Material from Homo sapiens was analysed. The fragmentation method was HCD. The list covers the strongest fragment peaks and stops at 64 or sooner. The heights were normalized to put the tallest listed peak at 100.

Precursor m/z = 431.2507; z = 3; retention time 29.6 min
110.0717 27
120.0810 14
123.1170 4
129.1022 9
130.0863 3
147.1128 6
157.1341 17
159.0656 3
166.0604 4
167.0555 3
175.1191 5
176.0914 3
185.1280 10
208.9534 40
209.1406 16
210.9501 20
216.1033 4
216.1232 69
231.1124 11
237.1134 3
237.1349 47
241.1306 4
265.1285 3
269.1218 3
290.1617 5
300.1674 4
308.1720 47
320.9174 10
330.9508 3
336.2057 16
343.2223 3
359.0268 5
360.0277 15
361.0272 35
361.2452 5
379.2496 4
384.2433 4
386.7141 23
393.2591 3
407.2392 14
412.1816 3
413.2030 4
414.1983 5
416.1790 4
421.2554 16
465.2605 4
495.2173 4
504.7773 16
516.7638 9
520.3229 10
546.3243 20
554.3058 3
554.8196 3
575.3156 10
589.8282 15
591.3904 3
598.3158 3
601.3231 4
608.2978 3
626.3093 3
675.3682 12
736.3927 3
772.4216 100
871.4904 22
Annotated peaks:
| m/z | ion |
|---|---|
| 147.11 | y1 +K |
| 361.25 | y3 +TI |
| 546.32 | y5 +GQ |
| 675.37 | y6 +E |
| 772.42 | y7 +P |
| 386.71 | y7^2 |
| 871.49 | y8 +V |
| 504.78 | y9^2 +H |
| 554.31 | y10^2 +V |
| 589.83 | y11^2 +A |
| 185.13 | b2 +LA |
| 421.26 | b4 +VH |
| 520.32 | b5 +V |
| 129.10 | y1-18 |
| 130.09 | y1-17 |
| 157.13 | a2 |
| 393.26 | a4 |
| 308.17 | internal-AVH |
| 336.21 | internal-VHV |
| 407.24 | internal-AVHV |
| 412.18 | internal-PEGQ |
| 416.18 | internal-EGQT |
| 110.07 | imm(H) |
Candidate peptides:
#1 LAVHVPEGQTIK	almost certain, 99%
Modified residues: none; Precursor error: +0.5 ppm; Bond coverage: 9 of 11; Protein: G protein-coupled receptor kinase 6 (GRK6, P43250)